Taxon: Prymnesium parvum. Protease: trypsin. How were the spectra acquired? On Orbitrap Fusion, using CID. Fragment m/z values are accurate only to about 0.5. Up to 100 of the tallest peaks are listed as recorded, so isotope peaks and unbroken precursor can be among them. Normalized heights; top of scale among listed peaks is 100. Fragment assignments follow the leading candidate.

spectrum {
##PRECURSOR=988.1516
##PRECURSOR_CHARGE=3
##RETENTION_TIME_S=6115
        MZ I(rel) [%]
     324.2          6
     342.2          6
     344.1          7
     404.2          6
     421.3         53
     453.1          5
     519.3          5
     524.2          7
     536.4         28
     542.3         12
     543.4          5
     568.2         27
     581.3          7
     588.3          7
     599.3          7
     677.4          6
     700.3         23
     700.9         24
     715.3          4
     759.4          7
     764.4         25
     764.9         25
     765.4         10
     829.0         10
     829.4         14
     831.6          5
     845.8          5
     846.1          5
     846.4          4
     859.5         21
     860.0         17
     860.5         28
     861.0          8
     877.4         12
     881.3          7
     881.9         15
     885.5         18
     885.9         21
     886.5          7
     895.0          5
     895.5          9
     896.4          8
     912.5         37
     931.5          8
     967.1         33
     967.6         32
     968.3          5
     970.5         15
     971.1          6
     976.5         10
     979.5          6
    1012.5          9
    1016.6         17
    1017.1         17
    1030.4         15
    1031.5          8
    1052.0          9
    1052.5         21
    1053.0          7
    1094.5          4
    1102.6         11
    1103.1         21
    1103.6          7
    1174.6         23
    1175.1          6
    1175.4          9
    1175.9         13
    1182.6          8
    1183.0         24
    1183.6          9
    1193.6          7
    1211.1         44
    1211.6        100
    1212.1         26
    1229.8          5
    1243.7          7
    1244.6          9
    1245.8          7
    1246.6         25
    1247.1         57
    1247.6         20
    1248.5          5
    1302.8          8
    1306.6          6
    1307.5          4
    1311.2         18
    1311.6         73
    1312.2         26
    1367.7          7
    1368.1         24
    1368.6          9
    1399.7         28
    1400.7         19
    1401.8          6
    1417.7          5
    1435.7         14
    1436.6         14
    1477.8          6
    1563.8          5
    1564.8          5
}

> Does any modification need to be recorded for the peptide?
Yes. To be listed: carbamidomethylation on C7.

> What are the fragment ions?
y_5 = 677.4, y_7 +AE = 877.4, y_8 +V = 976.5, y_10 +PT = 1174.6, y_12 +GA = 1302.8, y_13 +P = 1399.7, y_13++ = 700.3, y_14++ +K = 764.9, y_15++ +E = 829.0, y_16++ +L = 885.5, y_17++ +Y = 967.1, y_18++ +V = 1016.6, y_19++ +A = 1052.5, y_20++ +T = 1102.6, y_21++ +C[Carbamidomethyl] = 1183.0, y_22++ +G = 1211.1, y_23++ +A = 1246.6, y_24++ +E = 1311.2, y_25++ +I = 1368.1, y_25+++ = 912.5, b_3 +EVI = 342.2, b_5 +EA = 542.3, b_6 +G = 599.3, b_7 +C[Carbamidomethyl] = 759.4, b_8 +T = 860.5, b_9 +A = 931.5, b_10 +V = 1030.4, b_11 +Y = 1193.6, b_12 +L = 1306.6, b_13 +E = 1435.7, b_14 +K = 1563.8, b_17++ +PGA = 895.0, b_3-H2O = 324.2, b_6-H2O = 581.3, b_10-H2O = 1012.5, b_16++ or y_7-H2O = 859.5, b_5 isotope = 543.4, b_10 isotope = 1031.5, b_12 isotope = 1307.5, y_13 isotope = 1400.7, b_13 isotope = 1436.6, b_14 isotope = 1564.8

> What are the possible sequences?
EVIEAGC[Carbamidomethyl]TAVYLEKPGAPTVAELEEMR [0.99]

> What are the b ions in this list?
b3, b5, b6, b7, b8, b9, b10, b11, b12, b13, b14 and b17.

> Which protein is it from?
Gfo/Idh/MocA-like oxidoreductase N-terminal domain-containing protein (AB1Y20_000186, A0AB34K8N8), residues 139 to 165.